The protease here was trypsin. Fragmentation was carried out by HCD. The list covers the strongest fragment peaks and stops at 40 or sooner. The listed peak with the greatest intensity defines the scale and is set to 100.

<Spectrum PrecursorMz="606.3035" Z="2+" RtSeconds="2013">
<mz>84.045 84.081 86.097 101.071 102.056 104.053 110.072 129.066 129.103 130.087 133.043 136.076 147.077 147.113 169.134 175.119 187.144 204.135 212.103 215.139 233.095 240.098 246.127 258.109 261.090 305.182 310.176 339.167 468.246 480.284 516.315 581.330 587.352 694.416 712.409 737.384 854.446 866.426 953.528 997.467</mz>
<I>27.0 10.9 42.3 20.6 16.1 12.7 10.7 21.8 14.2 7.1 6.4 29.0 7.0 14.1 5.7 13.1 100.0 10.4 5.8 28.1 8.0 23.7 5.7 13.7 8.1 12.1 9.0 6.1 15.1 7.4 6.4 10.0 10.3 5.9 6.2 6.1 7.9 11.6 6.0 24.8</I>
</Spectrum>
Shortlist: {"TLMEQEGLYK": "99%"}
Mods: none
Calculated mass: 1210.5904 Da
Precursor error: +1.7 ppm
Cleavages seen: 6 of 9
Measured neutral mass: 1210.592 Da
Residues whose order the peaks leave open: T1-L2, Q5-E6, G7-L8
Peak identities:
84.045	Imm-E-H2O
84.081	Imm-K-NH3
86.097	Imm-L/I
101.071	Imm-Q
102.056	Imm-E
104.053	Imm-M
129.103	y1-H2O+
130.087	y1-NH3+
136.076	Imm-Y
147.113	y1+
187.144	a2+
215.139	b2+
233.095	internal-ME-CO
240.098	internal-EQ-H2O
258.109	internal-EQ
261.090	internal-ME
310.176	y2+
480.284	y4+
737.384	y6+
866.426	y7+
997.467	y8+